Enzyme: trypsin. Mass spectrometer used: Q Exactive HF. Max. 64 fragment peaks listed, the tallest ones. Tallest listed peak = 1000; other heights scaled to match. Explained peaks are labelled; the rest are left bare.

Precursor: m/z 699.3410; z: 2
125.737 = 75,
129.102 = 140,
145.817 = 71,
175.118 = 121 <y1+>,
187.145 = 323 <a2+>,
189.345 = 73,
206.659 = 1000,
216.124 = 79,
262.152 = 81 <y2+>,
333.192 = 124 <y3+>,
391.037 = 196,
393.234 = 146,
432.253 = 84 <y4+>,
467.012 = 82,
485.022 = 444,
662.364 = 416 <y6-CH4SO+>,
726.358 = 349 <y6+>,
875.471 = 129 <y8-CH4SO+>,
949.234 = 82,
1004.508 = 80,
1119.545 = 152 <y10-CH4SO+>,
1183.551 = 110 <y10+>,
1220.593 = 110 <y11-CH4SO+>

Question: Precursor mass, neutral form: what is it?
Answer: Subtract 1.00728 from the m/z and multiply the result by 2: 1396.667 Da.

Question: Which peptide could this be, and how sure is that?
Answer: {"ITDENVFM(+15.99)VASR": "very high"}

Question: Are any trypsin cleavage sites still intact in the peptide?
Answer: There are none.

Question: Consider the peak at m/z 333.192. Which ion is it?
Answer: m/z: 333.192 | Ion: y3+ | Description: the last 3 residues (ASR), charge 1+